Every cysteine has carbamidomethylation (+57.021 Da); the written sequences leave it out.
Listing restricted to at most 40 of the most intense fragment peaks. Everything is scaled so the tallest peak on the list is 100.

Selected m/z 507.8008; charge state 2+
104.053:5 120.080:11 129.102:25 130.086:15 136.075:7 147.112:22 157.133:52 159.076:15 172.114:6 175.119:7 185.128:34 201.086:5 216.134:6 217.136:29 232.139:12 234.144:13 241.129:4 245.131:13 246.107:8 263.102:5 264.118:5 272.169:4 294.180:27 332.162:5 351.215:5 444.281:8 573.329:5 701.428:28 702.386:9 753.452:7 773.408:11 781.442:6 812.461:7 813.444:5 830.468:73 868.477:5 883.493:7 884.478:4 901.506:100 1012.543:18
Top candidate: IAETRPLSK (99%)
Theoretical neutral mass: 1013.5869 Da
Share of listed intensity explained: 66%
Precursor neutral mass: 1013.587 Da
Peak labels: {"147.112": "y1 +K", "234.144": "y2 +S", "444.281": "y4 +PL", "701.428": "y6 +TR", "351.215": "y6++", "830.468": "y7 +E", "901.506": "y8 +A", "185.128": "b2 +IA", "868.477": "b8", "129.102": "y1-H2O", "130.086": "y1-NH3", "216.134": "y2-H2O", "812.461": "y7-H2O", "813.444": "y7-NH3", "883.493": "y8-H2O", "884.478": "y8-NH3", "157.133": "a2", "201.086": "int AE"}

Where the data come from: Proteins were cut into peptides with trypsin. What were the spectra measured on? Q Exactive. Where isotope peaks gave a fragment's charge, it was converted to its singly charged m/z.